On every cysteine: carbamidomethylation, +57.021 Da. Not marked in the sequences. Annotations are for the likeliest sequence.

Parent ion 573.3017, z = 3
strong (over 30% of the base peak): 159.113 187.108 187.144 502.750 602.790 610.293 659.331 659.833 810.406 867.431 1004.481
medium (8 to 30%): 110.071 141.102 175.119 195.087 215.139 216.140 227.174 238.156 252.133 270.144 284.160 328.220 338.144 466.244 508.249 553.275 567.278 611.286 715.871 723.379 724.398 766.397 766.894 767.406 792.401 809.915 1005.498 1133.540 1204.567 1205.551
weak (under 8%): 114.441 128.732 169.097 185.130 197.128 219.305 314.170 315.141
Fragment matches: 867.431: y9, 659.833: y13^2 13C, 610.293: y6, 502.750: y10^2, 810.406: y8, 1004.481: y10, 159.113: a2, 659.331: y13^2, 187.144: internal TL-CO, 187.108: b2, 602.790: y12^2, 215.139: internal TL, 270.144: b3-H2O, 723.379: y7, 110.071: imm(H), 1204.567: y12, 792.401: y8-H2O, 1133.540: y11, 809.915: y16^2, 466.244: y4, 715.871: y14^2, 766.894: y15^2 13C, 338.144: internal AEH, 175.119: y1, 766.397: y15^2, 195.087: internal HG, 553.275: y5, 567.278: y11^2, 328.220: internal TLL, 227.174: internal LL, 216.140: internal TL 13C, 314.170: internal LAE, 197.128: internal TL-H2O, 169.097: b2-H2O, 185.130: internal LA
Rank 1: VSTLLAEHGSLGSGAYR
Certainty: 0.99
Mods: none | Formula: C74H120N22O25 | Explained intensity: 84% | Backbone bonds with an ion: 14 of 16 | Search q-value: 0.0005 | Observed mass: 1716.883 Da | Order not shown by the fragments: G14-Y16

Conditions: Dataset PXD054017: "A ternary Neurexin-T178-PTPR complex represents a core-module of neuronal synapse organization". Species listed for the study: Mus musculus and Rattus norvegicus. Sample details: genotype: T178B knockdown (shRNA); treatment: affinity purification with anti-PTPRS; method: Q Exactive HF-X, HCD top25. Proteins were subjected to digestion with trypsin.